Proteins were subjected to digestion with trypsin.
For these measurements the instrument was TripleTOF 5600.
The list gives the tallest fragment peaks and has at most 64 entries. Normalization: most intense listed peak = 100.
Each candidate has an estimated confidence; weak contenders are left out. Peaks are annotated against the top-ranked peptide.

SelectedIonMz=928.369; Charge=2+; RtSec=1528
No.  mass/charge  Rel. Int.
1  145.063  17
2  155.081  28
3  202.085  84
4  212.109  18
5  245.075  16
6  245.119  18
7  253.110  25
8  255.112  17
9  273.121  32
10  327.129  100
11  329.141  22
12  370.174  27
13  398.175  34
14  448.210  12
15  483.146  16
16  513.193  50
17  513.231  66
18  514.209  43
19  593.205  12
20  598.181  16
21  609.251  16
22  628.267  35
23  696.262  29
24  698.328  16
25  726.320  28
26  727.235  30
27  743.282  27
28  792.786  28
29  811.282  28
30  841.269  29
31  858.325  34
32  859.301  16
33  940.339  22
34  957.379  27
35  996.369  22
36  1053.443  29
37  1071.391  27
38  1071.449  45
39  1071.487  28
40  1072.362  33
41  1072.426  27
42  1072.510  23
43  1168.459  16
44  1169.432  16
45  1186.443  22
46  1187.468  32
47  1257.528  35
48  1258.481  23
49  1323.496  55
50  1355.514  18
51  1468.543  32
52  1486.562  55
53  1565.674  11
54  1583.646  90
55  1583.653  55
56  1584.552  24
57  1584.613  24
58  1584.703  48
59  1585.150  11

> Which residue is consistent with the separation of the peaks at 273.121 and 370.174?
Gap 97.053: proline (P), residue mass 97.053.

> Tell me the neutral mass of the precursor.
1854.723 Da, from (m/z − 1.00728) × 2.

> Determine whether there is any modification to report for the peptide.
No reportable modification.

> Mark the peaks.
145.063 b2 | 202.085 b3 | 212.109 internal-PGG | 255.112 b4-H2O | 273.121 b4 | 327.129 internal-PGGD | 370.174 b5 | 398.175 internal-PGGDA | 483.146 internal-DDDH | 513.193 internal-PGGDAD | 513.231 y4 | 628.267 y5 | 743.282 y6 | 858.325 y7 | 957.379 y8 | 996.369 y9-H2O | 1053.443 y10-H2O | 1071.449 y10 | 1168.459 y11-H2O | 1186.443 y11 | 1257.528 y12 | 1468.543 y15-H2O | 1486.562 y15 | 1565.674 y16-H2O | 1583.646 y16

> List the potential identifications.
SGGAPGGDADGGVDDDHDEL (99%)

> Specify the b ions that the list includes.
b2, b3, b4 and b5.

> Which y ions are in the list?
y4, y5, y6, y7, y8, y10, y11, y12, y15 and y16.